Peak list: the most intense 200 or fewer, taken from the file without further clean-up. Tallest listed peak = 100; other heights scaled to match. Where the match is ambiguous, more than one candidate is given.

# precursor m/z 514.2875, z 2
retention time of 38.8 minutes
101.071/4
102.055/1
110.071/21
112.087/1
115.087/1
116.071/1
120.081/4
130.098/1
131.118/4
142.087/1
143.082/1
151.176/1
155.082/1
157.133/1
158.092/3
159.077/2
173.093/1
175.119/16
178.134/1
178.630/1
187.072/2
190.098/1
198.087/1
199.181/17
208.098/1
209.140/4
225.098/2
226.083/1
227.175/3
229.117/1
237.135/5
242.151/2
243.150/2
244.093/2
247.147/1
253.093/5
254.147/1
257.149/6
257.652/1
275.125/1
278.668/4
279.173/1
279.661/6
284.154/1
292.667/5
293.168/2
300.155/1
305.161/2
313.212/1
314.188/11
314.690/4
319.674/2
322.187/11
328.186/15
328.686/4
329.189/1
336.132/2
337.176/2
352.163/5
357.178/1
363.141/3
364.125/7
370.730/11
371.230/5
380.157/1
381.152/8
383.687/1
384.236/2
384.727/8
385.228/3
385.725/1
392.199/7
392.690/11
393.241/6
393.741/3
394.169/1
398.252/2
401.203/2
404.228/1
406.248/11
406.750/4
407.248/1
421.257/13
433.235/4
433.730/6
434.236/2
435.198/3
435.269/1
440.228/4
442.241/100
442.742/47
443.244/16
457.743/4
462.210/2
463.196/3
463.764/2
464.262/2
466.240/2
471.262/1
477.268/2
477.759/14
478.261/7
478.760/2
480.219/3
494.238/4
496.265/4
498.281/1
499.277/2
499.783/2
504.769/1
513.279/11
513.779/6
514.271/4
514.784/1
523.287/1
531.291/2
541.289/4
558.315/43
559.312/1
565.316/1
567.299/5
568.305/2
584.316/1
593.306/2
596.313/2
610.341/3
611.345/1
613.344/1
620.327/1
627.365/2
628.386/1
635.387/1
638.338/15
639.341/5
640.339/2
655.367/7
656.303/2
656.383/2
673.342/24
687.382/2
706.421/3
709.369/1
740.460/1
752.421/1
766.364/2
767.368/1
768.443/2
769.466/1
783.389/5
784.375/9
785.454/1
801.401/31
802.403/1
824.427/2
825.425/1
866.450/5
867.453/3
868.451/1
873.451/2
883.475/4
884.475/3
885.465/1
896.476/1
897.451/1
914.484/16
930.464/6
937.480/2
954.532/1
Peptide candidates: {"ILQDHVFR": "99%"}
Chemical formula: C47H74N14O12 | Calculated monoisotopic mass: 1026.5611 Da | Error: -0.6 ppm | Matched intensity: 37% | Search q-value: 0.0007 | Organism: Haloferax volcanii | Precursor neutral mass: 1026.560 Da
Interpreted peaks:
101.071 → Q immonium
110.071 → H immonium
112.087 → R-NH3 immonium
120.081 → F immonium
158.092 → y1-NH3
175.119 → y1
199.181 → a2
209.140 → internal HV-CO
225.098 → internal DH-CO
227.175 → b2
237.135 → internal HV
242.151 → internal LQ
244.093 → internal QD
253.093 → internal DH
279.661 → y4++
305.161 → y2-NH3
322.187 → y2
337.176 → y5++
352.163 → internal DHV
357.178 → internal LQD
381.152 → internal QDH
392.199 → y6-H2O++
392.690 → y6-NH3++
401.203 → y6++
404.228 → y3-NH3
421.257 → y3
457.743 → y7++
480.219 → internal QDHV
494.238 → internal LQDH
541.289 → y4-NH3
558.315 → y4
673.342 → y5
783.389 → y6-H2O
784.375 → y6-NH3
801.401 → y6
802.403 → y6 isotope
896.476 → y7-H2O
897.451 → y7-NH3
914.484 → y7

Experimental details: The biological source of the sample is Haloferax volcanii. Recorded for this sample: material: cytoplasmic extract, nickel affinity eluate; extract: His6-tag co-affinity isolation, tryptic digest. Proteins were proteolysed with trypsin. Acquired on LTQ Orbitrap Velos with HCD.